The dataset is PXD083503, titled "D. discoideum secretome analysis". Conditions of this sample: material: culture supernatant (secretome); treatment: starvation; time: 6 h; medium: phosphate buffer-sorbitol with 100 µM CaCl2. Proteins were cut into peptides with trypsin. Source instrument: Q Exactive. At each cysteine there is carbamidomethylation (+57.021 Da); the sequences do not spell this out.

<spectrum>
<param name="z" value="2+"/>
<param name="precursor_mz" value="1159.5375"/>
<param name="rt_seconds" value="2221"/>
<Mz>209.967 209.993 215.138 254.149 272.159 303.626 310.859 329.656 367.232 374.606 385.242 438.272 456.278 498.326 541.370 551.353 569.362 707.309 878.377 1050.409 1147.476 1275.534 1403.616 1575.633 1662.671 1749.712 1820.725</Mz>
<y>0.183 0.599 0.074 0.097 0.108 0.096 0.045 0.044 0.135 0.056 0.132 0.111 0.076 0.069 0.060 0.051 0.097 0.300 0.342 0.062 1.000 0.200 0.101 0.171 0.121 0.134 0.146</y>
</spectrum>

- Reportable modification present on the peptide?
  No reportable modification.

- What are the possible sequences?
  GITLLASSGDQGAPGDGNPSCTSR
Match probability: 99%

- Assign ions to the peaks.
  m/z 1147.476: y11
m/z 878.377: y8
m/z 707.309: y6
m/z 1275.534: y13
m/z 1575.633: y16
m/z 1820.725: y19
m/z 367.232: b4-H2O
m/z 1749.712: y18
m/z 385.242: b4
m/z 1662.671: y17
m/z 272.159: b3
m/z 569.362: b6
m/z 254.149: b3-H2O
m/z 215.138: int. IT
m/z 498.326: b5
m/z 1050.409: y10
m/z 541.370: a6
m/z 551.353: b6-H2O

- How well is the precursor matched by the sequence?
  We calculate m/z 1159.5375, so the error is 0.0 ppm.

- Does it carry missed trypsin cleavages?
  Zero missed sites.